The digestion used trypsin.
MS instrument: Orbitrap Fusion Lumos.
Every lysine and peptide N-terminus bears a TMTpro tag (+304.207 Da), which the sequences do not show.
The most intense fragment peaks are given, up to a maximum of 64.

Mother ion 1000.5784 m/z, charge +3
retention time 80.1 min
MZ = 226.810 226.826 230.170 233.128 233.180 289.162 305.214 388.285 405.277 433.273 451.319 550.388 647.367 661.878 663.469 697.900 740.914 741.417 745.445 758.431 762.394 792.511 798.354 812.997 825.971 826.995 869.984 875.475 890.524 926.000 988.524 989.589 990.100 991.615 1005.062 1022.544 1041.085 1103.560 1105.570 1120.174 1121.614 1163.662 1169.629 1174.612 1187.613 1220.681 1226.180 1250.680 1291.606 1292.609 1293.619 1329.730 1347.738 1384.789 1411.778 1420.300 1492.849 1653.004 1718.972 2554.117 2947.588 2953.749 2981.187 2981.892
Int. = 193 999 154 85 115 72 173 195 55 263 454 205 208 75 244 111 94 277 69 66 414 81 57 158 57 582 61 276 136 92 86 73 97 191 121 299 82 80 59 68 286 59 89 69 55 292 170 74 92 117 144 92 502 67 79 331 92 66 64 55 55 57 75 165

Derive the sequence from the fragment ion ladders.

The 3+ precursor at m/z 1000.5784 corresponds to a neutral mass of 2998.713 Da.

y series, read from the C-terminus, beginning at water plus a proton (19.018):
y1 451.319: +432.301 = K(+304.21)
y2 550.388: +99.069 = V
y3 663.469: +113.081 = L/I
y4 792.511: +129.042 = E
y6 991.615: +199.104 = possibly A + Q (order not shown)
y8 1163.662: +172.047 = possibly D + G (order not shown)
y9 1250.680: +87.018 = S
y10 1347.738: +97.058 = P
Last y -> MH+ (whole peptide): 1651.98 = unidentified residues

b ladder from the N-terminus, baseline proton = 1.007:
b1 433.273: +432.266 = Q with the terminal +304.21
b3 647.367: +214.094 = possibly D + V (order not shown)
b4 762.394: +115.027 = D
b5 875.475: +113.081 = L/I
b6 1022.544: +147.069 = F
b7 1121.614: +99.070 = V
b8 1220.681: +99.067 = V

From b 1220.681, y 1347.738 and the neutral mass: 432.31 = K(+304.21)

What the steps support is Q[gap 214.094]DLFVVKPS[gap 172.047][gap 199.104]ELVK; they leave the rest open. I and L are not distinguished.

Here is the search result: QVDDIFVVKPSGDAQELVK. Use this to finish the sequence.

VD accounts for the 214.094 gap (calc. 214.095).
GD accounts for the 172.047 gap (calc. 172.048).
AQ accounts for the 199.104 gap (calc. 199.096).
Peptide mass: 2998.716 Da (calculated).

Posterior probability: 0.99
Assignments: y1 at 451.32 | y2 at 550.39 | y3 at 663.47 | y4 at 792.51 | y6 at 991.62 | y8 at 1163.66 | y9 at 1250.68 | y10 at 1347.74 | y11++ at 890.52 | y13++ at 989.59 | b1 at 433.27 | b3 at 647.37 | b4 at 762.39 | b5 at 875.48 | b6 at 1022.54 | b7 at 1121.61 | b8 at 1220.68 | b9++ at 827.00 | b13++ at 1005.06 | y10-H2O at 1329.73 | y17-NH3++ at 1226.18 | a1 at 405.28 | tag ion at 305.21